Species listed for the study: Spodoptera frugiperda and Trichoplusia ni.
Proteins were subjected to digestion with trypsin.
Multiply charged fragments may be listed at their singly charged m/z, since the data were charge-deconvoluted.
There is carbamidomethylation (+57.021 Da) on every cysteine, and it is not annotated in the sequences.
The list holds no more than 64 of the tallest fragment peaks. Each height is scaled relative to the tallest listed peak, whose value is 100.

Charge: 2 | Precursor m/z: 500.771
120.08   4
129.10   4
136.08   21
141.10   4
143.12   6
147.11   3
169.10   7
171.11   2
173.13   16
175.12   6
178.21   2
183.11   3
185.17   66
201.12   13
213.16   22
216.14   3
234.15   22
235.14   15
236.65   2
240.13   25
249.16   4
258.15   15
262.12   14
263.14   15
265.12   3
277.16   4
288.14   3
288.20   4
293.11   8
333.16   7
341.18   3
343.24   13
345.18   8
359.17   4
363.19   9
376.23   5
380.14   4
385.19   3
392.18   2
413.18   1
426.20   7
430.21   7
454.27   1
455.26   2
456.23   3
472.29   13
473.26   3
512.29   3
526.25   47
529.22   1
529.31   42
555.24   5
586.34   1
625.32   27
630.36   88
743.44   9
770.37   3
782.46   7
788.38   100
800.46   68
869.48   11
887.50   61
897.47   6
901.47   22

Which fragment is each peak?
788.38,y6
185.17,a2
526.25,y4
625.32,y5
213.16,b2
901.47,y7
234.15,y2
136.08,Imm-Y
363.19,y3
345.18,y3-H2O
426.20,internal YVY
555.24,internal YVYE
376.23,b3
129.10,y1-H2O
380.14,internal YES
147.11,y1
216.14,y2-H2O
770.37,y6-H2O
392.18,internal VYE

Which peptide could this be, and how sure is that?
VLYVYESK [high, 99%]

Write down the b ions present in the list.
b2 and b3.

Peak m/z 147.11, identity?
What appears at m/z 147.11 is y1, namely the last residue (K), charge 1+.

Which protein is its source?
Nuclear pore complex protein Nup205 (LOC118262744, A0A9R0CV45, Spodoptera frugiperda), residues 1503 to 1510 (not unique: other genes encoding it, 3).

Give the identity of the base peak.
Assignment for m/z 788.38: y6, i.e. the last 6 residues (YVYESK), charge 1+.